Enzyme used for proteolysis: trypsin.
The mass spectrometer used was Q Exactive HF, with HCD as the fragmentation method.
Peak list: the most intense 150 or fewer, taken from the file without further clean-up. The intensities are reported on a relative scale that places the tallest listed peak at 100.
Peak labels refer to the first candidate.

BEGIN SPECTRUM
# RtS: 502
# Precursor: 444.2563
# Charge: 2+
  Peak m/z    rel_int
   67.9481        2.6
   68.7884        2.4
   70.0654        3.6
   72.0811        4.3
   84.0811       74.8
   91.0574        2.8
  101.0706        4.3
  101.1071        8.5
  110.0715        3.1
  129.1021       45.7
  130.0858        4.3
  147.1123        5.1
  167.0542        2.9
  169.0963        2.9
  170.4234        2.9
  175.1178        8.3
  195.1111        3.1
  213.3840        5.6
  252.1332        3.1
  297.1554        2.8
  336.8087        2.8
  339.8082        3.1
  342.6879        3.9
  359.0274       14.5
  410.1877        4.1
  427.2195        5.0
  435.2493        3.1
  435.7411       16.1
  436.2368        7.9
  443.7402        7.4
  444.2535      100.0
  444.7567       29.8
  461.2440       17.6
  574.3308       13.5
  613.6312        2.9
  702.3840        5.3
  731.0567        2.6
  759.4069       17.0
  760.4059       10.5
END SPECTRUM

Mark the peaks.
84.0811 immonium K-17, 101.0706 immonium Q, 101.1071 a1, 169.0963 b2-17, 175.1178 y1, 297.1554 b3-17, 342.6879 y6-18^2, 435.2493 precursor-18^2, 435.7411 precursor-17^2, 444.2535 precursor^2, 444.7567 precursor^2 iso1, 461.2440 y4, 574.3308 y5, 702.3840 y6, 759.4069 y7, 760.4059 y7 iso1

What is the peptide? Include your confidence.
KGQISAQR
ID confidence: confident
Could also be: none in contention